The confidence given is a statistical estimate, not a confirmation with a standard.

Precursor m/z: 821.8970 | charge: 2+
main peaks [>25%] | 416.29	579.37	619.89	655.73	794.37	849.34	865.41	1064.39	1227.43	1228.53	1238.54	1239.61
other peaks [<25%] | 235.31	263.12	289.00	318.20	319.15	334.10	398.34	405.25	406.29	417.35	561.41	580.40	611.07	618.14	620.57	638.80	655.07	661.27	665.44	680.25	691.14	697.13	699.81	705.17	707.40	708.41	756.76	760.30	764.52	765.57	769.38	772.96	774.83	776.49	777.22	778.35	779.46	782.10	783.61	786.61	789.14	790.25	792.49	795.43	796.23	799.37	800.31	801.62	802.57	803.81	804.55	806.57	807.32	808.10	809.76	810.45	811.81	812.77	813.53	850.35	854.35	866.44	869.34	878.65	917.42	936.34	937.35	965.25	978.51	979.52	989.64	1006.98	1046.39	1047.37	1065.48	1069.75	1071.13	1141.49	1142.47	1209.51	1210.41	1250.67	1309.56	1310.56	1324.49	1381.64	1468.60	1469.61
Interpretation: DFAAPYIASQYPGSR (99%)
Elemental formula: C75H107N19O23
Theoretical neutral mass: 1641.7787 Da
Precursor error: +0.4 ppm
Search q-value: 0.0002
Neutral mass: 1641.779 Da
Ions assigned:
- 1238.54: y11
- 579.37: y5
- 1227.43: b11
- 416.29: y4
- 1064.39: b10
- 619.89: y11 2+
- 1239.61: y11 isotope
- 794.37: y7
- 865.41: y8
- 1228.53: b11 isotope
- 655.73: y12 2+
- 849.34: b8
- 778.35: b7
- 1065.48: b10 isotope
- 405.25: b4
- 334.10: b3
- 580.40: y5 isotope
- 812.77: prec-H2O 2+
- 795.43: y7 isotope
- 1046.39: b10-H2O
- 707.40: y6
- 866.44: y8 isotope
- 417.35: y4 isotope
- 978.51: y9
- 1309.56: y12
- 850.35: b8 isotope
- 936.34: b9
- 665.44: b6
- 263.12: b2
- 760.30: b7-H2O
- 779.46: b7 isotope
- 1209.51: b11-H2O
- 979.52: y9 isotope
- 1324.49: b12
- 708.41: y6 isotope
- 776.49: y7-H2O
- 1141.49: y10
- 937.35: b9 isotope
- 1468.60: b14
- 406.29: b4 isotope
- 1310.56: y12 isotope
- 1381.64: b13
- 1469.61: b14 isotope

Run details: Species in the dataset: Bathymodiolus thermophilus and Bathymodiolus azoricus. Experimental condition: material: gill tissue. enzyme=trypsin. The fragment scans are low resolution (about ±0.5 m/z).